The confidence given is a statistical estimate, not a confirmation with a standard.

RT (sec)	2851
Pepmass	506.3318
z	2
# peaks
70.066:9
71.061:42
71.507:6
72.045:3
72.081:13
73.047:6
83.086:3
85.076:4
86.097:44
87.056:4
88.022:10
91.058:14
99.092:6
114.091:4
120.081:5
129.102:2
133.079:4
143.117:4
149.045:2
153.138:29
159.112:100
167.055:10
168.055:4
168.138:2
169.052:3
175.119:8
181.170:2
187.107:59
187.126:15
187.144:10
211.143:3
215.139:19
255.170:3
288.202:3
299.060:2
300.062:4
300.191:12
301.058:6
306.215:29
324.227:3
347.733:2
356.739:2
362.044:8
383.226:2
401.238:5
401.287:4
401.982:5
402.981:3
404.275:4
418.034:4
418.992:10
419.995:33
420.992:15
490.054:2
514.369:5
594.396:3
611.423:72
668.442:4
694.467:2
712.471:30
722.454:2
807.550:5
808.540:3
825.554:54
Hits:
1) SVLTPLLLR [0.99]
Calculated monoisotopic mass: 1010.6488 Da; Bonds covered: 7 of 8; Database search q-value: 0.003; Protein match: Cytochrome c oxidase subunit 8A, mitochondrial (COX8A, P10176); Location: 2-10; Measured neutral mass: 1010.649 Da; Order not fixed by the main ion series: S1-V2
Fragment ions:
y1 175.119
y2 288.202
y3 401.287
y4 514.369
y5 611.423
y5 2+ 306.215
y6 712.471
y6 2+ 356.739
y7 825.554
b2 187.107
b3 300.191
b4 401.238
y5-NH3 594.396
y6-H2O 2+ 347.733
y7-H2O 807.550
y7-H2O 2+ 404.275
b4-H2O 383.226
a2 159.112
LT-CO internal 187.144
PL internal 211.143
LT internal 215.139
PLL internal 324.227
Imm-P 70.066
Imm-V 72.081
Imm-L/I 86.097

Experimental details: Species sampled: Homo sapiens. Sample conditions: material: kidney tumour tissue; clinical group: renal cell carcinoma; extract: HLA class I immunopeptides (W6/32 immunoprecipitation); fraction: 7. Prep note: protease digestion skipped. Tandem mass spectra were obtained on Q Exactive HF.